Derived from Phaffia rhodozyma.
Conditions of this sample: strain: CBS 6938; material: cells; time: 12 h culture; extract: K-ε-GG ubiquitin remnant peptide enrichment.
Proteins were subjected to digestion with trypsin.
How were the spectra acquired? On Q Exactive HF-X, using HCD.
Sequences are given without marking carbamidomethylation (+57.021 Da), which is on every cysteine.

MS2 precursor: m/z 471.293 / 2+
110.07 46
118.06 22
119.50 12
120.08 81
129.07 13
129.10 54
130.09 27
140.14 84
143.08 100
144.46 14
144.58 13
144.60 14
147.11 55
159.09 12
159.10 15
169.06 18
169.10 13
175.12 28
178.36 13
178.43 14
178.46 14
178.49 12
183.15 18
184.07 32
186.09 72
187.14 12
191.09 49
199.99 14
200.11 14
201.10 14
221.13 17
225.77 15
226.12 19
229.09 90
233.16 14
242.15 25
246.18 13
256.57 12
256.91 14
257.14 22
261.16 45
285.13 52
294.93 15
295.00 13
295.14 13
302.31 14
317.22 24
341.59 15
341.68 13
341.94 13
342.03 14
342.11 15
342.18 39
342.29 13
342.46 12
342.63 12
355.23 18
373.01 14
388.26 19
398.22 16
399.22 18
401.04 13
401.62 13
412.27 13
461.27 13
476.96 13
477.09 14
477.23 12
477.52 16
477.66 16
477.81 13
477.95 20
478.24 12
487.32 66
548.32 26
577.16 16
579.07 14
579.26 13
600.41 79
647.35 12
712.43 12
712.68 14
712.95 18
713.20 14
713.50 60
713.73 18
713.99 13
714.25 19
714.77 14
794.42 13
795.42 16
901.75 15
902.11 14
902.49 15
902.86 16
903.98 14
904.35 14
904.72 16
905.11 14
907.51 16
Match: (+43.01)-GQLLVAAVK, probability 90%
Modified residues: carbamylation on the N-terminus
Bonds covered: 7 of 8
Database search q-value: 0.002
Precursor neutral mass: 940.571 Da
Peak identities: 129.10: y1-H2O, 130.09: y1-NH3, 147.11: y1, 201.10: a2, 229.09: b2, 242.15: internal VAA, 246.18: y2, 317.22: y3, 342.18: b3, 355.23: internal QLL, 388.26: y4, 487.32: y5, 600.41: y6, 713.50: y7